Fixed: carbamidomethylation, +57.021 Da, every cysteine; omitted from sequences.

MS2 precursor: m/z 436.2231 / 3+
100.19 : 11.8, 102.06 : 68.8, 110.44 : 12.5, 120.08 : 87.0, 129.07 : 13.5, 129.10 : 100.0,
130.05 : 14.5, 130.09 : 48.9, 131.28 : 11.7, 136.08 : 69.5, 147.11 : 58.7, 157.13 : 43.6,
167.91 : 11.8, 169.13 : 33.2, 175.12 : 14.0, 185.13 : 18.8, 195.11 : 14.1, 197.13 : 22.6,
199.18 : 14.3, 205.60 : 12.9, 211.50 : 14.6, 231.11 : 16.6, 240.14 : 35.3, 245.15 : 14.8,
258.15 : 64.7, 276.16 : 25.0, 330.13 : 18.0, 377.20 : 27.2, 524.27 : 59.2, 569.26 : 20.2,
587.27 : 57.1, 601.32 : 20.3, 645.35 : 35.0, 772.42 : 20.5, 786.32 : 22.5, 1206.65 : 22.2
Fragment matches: immonium E = 102.06, immonium F = 120.08, y1-H2O = 129.10, y1-NH3 = 130.09, y1 = 147.11, int. PV-CO = 169.13, int. PV = 197.13, b2-H2O = 240.14, b2 = 258.15, y2 = 276.16, int. EEA = 330.13, y3 = 377.20, y4 = 524.27, b5-H2O = 569.26, b5 = 587.27
Proposed peptides:
- KEEAEPVFTEK: 99%
Calculated mass: 1305.6452 Da
Backbone bonds with an ion: 6 of 10
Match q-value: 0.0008
Protein: Uncharacterized protein (TPE_0012, S5ZR58)
Precursor neutral mass: 1305.647 Da
Order taken from the database: K1-E2, E3-E5, P6-V7

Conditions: The peptides result from digestion with trypsin. The instrument in this experiment was Q Exactive.